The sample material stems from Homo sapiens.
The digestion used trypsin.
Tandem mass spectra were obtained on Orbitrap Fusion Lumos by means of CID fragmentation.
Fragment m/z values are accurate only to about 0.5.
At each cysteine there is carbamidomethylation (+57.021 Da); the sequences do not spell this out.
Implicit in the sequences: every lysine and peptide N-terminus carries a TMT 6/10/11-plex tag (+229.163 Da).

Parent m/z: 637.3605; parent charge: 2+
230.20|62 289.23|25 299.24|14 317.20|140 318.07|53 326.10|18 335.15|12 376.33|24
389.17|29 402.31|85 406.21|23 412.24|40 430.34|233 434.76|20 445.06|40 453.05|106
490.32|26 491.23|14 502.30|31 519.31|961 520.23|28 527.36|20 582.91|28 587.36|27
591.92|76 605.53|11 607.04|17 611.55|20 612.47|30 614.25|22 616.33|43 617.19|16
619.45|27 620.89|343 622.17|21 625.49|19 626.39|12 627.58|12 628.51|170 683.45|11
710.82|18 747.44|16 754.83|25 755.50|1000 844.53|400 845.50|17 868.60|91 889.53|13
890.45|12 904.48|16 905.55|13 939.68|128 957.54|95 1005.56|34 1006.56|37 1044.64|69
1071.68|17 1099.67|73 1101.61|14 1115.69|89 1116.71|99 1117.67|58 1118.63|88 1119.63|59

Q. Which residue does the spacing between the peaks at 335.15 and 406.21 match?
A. The residue matching the gap of 71.06 is alanine (A), residue mass 71.04.

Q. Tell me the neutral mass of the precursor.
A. 1272.706 Da, obtained as 2 × (m/z − 1.00728).

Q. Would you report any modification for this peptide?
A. Nope.

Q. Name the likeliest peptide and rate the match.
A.
#1 SLPLDLACR (99%)

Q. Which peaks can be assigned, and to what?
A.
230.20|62[?] 289.23|25[a1] 299.24|14[?] 317.20|140[b1 or y2-H2O] 318.07|53[?] 326.10|18[?] 335.15|12[y2] 376.33|24[?]
389.17|29[y3-NH3] 402.31|85[a2] 406.21|23[y3] 412.24|40[b2-H2O] 430.34|233[b2] 434.76|20[?] 445.06|40[?] 453.05|106[?]
490.32|26[?] 491.23|14[?] 502.30|31[y4-NH3] 519.31|961[y4] 520.23|28[y4 isotope] 527.36|20[?] 582.91|28[?] 587.36|27[?]
591.92|76[?] 605.53|11[?] 607.04|17[?] 611.55|20[?] 612.47|30[a4] 614.25|22[?] 616.33|43[y5-H2O] 617.19|16[y5-H2O isotope]
619.45|27[?] 620.89|343[?] 622.17|21[?] 625.49|19[?] 626.39|12[?] 627.58|12[?] 628.51|170[precursor-H2O++] 683.45|11[?]
710.82|18[?] 747.44|16[?] 754.83|25[?] 755.50|1000[b5] 844.53|400[y7] 845.50|17[y7 isotope] 868.60|91[b6] 889.53|13[?]
890.45|12[?] 904.48|16[?] 905.55|13[?] 939.68|128[b7] 957.54|95[y8] 1005.56|34[?] 1006.56|37[?] 1044.64|69[?]
1071.68|17[?] 1099.67|73[b8] 1101.61|14[?] 1115.69|89[?] 1116.71|99[?] 1117.67|58[?] 1118.63|88[?] 1119.63|59[?]